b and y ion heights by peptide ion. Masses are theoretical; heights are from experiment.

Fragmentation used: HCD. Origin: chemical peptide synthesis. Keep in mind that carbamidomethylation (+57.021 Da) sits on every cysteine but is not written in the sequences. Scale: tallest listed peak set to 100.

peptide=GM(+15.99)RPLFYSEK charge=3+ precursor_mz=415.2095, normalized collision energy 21
147.113 8 y1
181.086 5 b3++
182.097 1 y3++
205.064 2 b2
229.613 3 b4++
263.629 19 y4++
276.155 6 y2
286.155 15 b5++
337.163 19 y5++
359.689 24 b6++
361.165 10 b3
363.187 41 y3
441.221 6 b7++
442.232 5 y7++
458.218 2 b4
484.737 1 b8++
520.282 36 y8++
526.251 100 y4
571.302 50 b5
593.800 4 y9++
673.319 50 y5
718.370 18 b6
786.403 4 y6
883.456 2 y7

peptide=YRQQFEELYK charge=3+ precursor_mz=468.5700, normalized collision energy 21
147.113 12 y1
212.134 1 y3++
224.619 4 b3++
276.655 1 y4++
288.648 30 b4++
310.176 21 y2
320.172 11 b2
341.176 3 y5++
362.182 19 b5++
414.711 16 y6++
423.260 22 y3
426.704 17 b6++
448.230 15 b3
478.740 2 y7++
491.225 7 b7++
542.769 4 y8++
547.767 4 b8++
552.303 70 y4
576.289 60 b4
620.820 15 y9++
629.299 1 b9++
681.345 100 y5
723.357 15 b5
828.414 43 y6
852.400 4 b6
956.472 1 y7
981.442 4 b7
1094.526 3 b8

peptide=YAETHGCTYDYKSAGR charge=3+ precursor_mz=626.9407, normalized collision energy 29
175.119 7 y1
232.140 5 y2
235.108 48 b2
259.656 17 y5++
303.178 11 y3
341.188 98 y6++
364.150 13 b3
390.210 100 y4
398.701 12 y7++
460.682 2 b8++
465.198 6 b4
480.233 6 y8++
518.305 37 y5
530.757 7 y9++
599.727 9 b10++
602.257 15 b5
610.772 7 y10++
639.283 62 y11++
659.278 6 b6
681.368 32 y6
707.812 82 y12++
758.336 45 y13++
796.395 29 y7
819.309 8 b7
822.857 47 y14++
824.341 4 b14++
858.376 28 y15++
920.357 11 b8
959.458 9 y8
1060.506 8 y9
1083.420 5 b9
1198.447 45 b10
1220.536 6 y10
1277.558 16 y11
1361.510 6 b11

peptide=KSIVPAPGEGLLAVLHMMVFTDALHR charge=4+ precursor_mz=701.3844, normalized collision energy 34
175.119 27 y1
216.134 4 b2
248.653 4 y4++
263.173 8 b5++
306.167 4 y5++
312.178 17 y2
329.218 11 b3
356.690 13 y6++
375.729 4 b8++
425.262 15 y3
428.287 75 b4
430.225 12 y7++
440.250 9 b9++
453.222 6 y11+++
468.761 14 b10++
479.759 4 y8++
496.299 45 y4
525.303 6 b11++
528.315 5 b16+++
547.618 5 y14+++
581.845 6 b12++
585.313 9 y15+++
596.377 100 b6
610.799 7 y10++
611.326 41 y5
617.364 8 b13++
679.329 56 y11++
712.374 49 y6
731.404 4 b21+++
735.871 26 y12++
736.387 82 y20+++
750.451 19 b8
760.066 7 y21+++
785.405 32 y13++
791.969 13 b16++
820.924 96 y14++
825.440 7 y23+++
857.490 16 b17++
859.442 62 y7
877.466 70 y15++
879.493 13 b9
923.010 15 b18++
934.008 11 y16++
936.515 73 b10
958.510 29 y8
962.518 42 y17++
972.544 20 b19++
1027.040 12 y18++
1046.078 5 b20++
1049.599 47 b11
1055.550 28 y19++
1089.551 40 y9
1104.077 24 y20++
1220.591 26 y10
1357.650 14 y11
1470.734 7 y12

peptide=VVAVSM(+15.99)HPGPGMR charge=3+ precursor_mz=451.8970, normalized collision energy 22
175.119 1 y1
199.144 17 b2
270.181 4 b3
307.658 1 y6++
369.250 1 b4
370.692 1 b7++
376.187 1 y7++
449.705 1 y8++
460.234 1 y4
493.221 12 y9++
517.255 1 y5
542.755 12 y10++
578.273 100 y11++
614.308 8 y6
627.808 12 y12++
751.367 1 y7
898.402 1 y8
985.434 1 y9

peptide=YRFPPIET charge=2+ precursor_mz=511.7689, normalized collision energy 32
120.066 49 y1
249.108 8 y2
282.650 44 b4++
320.172 14 b2
331.176 26 b5++
387.719 2 b6++
452.240 4 b7++
459.245 3 y4
467.240 74 b3
556.298 5 y5
564.293 14 b4
661.346 4 b5
703.366 1 y6
774.430 100 b6
859.467 1 y7
903.472 47 b7

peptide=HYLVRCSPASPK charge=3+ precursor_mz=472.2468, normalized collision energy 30
147.113 84 y1
244.166 61 y2
301.130 36 b2
458.727 38 b7++
542.771 74 b9++
557.805 66 y10++
586.287 79 b10++
639.337 100 y11++

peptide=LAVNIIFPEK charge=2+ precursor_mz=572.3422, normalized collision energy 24
147.113 15 y1
185.128 100 b2
276.155 4 y2
284.197 29 b3
373.208 70 y3
373.726 2 y6++
398.240 28 b4
430.747 3 y7++
480.282 39 y8++
511.324 33 b5
515.800 6 y9++
520.277 81 y4
624.408 15 b6
633.361 96 y5
746.445 40 y6
771.476 9 b7
860.488 100 y7
959.556 82 y8
1030.593 26 y9

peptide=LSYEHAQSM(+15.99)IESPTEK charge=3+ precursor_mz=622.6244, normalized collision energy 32
147.113 23 y1
201.123 42 b2
237.632 4 y4++
276.155 16 y2
377.203 11 y3
402.211 2 y7++
458.712 5 b8++
474.256 81 y4
493.229 2 b4
519.245 2 y9++
532.229 11 b9++
561.288 100 y5
630.288 11 b5
687.322 48 y12++
690.330 84 y6
696.809 2 b12++
701.325 12 b6
751.843 10 y13++
803.415 59 y7
829.384 22 b7
833.375 40 y14++
876.891 84 y15++
916.416 16 b8
1037.482 20 y9
1063.451 22 b9
1165.541 12 y10
1176.535 2 b10
1236.578 19 y11
1373.637 3 y12

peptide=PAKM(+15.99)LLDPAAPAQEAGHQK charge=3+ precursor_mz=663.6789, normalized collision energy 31
147.113 24 y1
169.097 33 b2
393.215 11 b7++
412.230 5 y3
469.252 7 y4
477.260 31 b9++
483.244 100 y9++
512.778 23 b10++
518.762 19 y10++
540.289 12 y5
602.807 15 y12++
669.331 13 y6
670.396 11 b6
785.423 24 b7
797.390 17 y7
868.427 21 y8
953.512 9 b9
965.480 83 y9
1024.550 27 b10
1036.517 15 y10
1204.607 8 y12

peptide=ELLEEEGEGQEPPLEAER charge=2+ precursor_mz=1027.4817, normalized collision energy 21
175.119 6 y1
243.134 6 b2
304.162 6 y2
356.218 3 b3
375.199 18 y3
485.261 6 b4
504.241 12 y4
614.303 6 b5
617.325 1 y5
656.312 2 y12++
714.378 6 y6
720.834 1 y13++
743.346 10 b6
785.355 3 y14++
800.367 5 b7
811.431 100 y7
849.876 4 y15++
906.418 5 y16++
929.410 12 b8
940.473 17 y8
962.960 1 y17++
986.431 4 b9
1068.532 4 y9
1114.490 9 b10
1125.553 17 y10
1243.532 33 b11
1254.596 4 y11
1311.618 12 y12
1340.585 1 b12
1440.660 5 y13
1550.722 2 b14
1569.703 3 y14
1679.765 2 b15
1698.745 1 y15
1879.844 1 b17